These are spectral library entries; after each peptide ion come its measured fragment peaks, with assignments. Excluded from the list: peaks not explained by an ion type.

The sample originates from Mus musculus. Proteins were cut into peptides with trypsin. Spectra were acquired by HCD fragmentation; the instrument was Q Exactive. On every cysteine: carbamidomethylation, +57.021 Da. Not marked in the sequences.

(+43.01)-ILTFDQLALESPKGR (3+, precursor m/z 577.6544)
120.081 ... 20 F immonium
129.102 ... 71 a1
157.097 ... 51 b1
175.119 ... 3 y1
187.144 ... 5 internal-LT-CO
197.128 ... 3 internal-LT-H2O
215.139 ... 8 internal-LT
221.128 ... 27 internal-TF-CO
232.141 ... 5 y2
244.093 ... 22 internal-DQ
249.123 ... 10 internal-TF
263.103 ... 5 internal-FD
270.181 ... 19 b2
353.219 ... 5 b3-H2O
357.178 ... 9 internal-DQL
364.150 ... 5 internal-TFD
391.160 ... 13 internal-FDQ
428.217 ... 4 internal-DQLA
429.248 ... 4 y8(2+)
457.288 ... 22 y4
485.788 ... 5 y9(2+)
492.207 ... 3 internal-TFDQ
541.307 ... 12 y10-NH3(2+)
544.320 ... 46 y5
607.335 ... 20 y11(2+)
655.352 ... 9 y6-H2O
673.362 ... 50 y6
680.866 ... 15 y12(2+)
731.395 ... 18 y13(2+)
778.913 ... 3 b14(2+)
786.448 ... 62 y7
787.927 ... 4 y14(2+)
840.457 ... 4 y8-NH3
857.484 ... 100 y8
970.567 ... 40 y9
1098.632 ... 10 y10
1213.661 ... 13 y11
Match confidence: 85%

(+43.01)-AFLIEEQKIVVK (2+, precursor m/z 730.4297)
101.071 ... 6 Q immonium
102.055 ... 7 E immonium
115.051 ... 6 b1
120.081 ... 100 F immonium
129.102 ... 47 y1-H2O
130.086 ... 18 y1-NH3
147.113 ... 32 y1
199.181 ... 8 internal-LI-CO
215.139 ... 17 internal-IE-CO
227.175 ... 6 internal-LI
233.165 ... 8 internal-FL-CO
234.124 ... 6 a2
243.133 ... 22 internal-IE
246.181 ... 20 y2
257.161 ... 6 internal-QK
261.160 ... 8 internal-FL
262.119 ... 95 b2
345.250 ... 10 y3
347.208 ... 10 a3
372.177 ... 11 internal-IEE
375.203 ... 48 b3
458.334 ... 9 y4
488.287 ... 13 b4
543.332 ... 10 y9(2+)
599.875 ... 8 y10(2+)
673.415 ... 5 y11(2+)
714.489 ... 7 y6
843.535 ... 11 y7
972.573 ... 35 y8
1085.657 ... 27 y9
1115.619 ... 5 b9
1198.740 ... 7 y10
Match confidence: 85%